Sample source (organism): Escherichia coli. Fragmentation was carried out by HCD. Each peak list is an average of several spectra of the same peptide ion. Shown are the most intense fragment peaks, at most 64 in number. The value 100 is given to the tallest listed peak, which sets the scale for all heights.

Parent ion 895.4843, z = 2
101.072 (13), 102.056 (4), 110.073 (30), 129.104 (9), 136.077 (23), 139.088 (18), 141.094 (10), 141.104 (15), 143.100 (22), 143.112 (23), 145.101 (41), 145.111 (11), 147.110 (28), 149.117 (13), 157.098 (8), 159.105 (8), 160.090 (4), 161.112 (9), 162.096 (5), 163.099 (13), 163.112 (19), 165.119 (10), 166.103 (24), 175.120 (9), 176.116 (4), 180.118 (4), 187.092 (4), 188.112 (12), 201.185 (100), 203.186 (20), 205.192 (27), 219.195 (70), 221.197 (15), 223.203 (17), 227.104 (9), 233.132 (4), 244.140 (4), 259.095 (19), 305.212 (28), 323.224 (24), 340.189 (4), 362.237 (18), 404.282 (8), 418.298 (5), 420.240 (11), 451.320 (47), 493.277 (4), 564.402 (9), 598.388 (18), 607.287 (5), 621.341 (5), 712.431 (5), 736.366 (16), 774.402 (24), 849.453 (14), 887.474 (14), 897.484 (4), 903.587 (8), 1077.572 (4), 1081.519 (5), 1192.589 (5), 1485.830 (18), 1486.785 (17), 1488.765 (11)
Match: (+304.21)-GMQDLVEDFK(+304.21)
P(correct): 90%
Molecular formula: C65[13C]14H128N18[15N]2O24S
Matched intensity: 18%
Bonds covered: 8 of 9
Residues whose order the peaks leave open: V6-E7
Explained peaks:
101.072 13 immonium Q
102.056 4 immonium E
110.073 30 ?
129.104 9 ?
136.077 23 ?
139.088 18 ?
141.094 10 ?
141.104 15 ?
143.100 22 ?
143.112 23 ?
145.101 41 ?
145.111 11 ?
147.110 28 ?
149.117 13 ?
157.098 8 ?
159.105 8 ?
160.090 4 ?
161.112 9 ?
162.096 5 ?
163.099 13 ?
163.112 19 ?
165.119 10 ?
166.103 24 ?
175.120 9 ?
176.116 4 ?
180.118 4 ?
187.092 4 ?
188.112 12 ?
201.185 100 ?
203.186 20 ?
205.192 27 ?
219.195 70 ?
221.197 15 ?
223.203 17 ?
227.104 9 ?
233.132 4 ?
244.140 4 ?
259.095 19 ?
305.212 28 intact tag
323.224 24 ?
340.189 4 ?
362.237 18 b1
404.282 8 ?
418.298 5 ?
420.240 11 ?
451.320 47 y1
493.277 4 b2
564.402 9 ?
598.388 18 y2
607.287 5 ?
621.341 5 b3
712.431 5 ?
736.366 16 b4
774.402 24 ?
849.453 14 b5
887.474 14 ?
897.484 4 ?
903.587 8 ?
1077.572 4 b7
1081.519 5 ?
1192.589 5 b8
1485.830 18 ?
1486.785 17 ?
1488.765 11 ?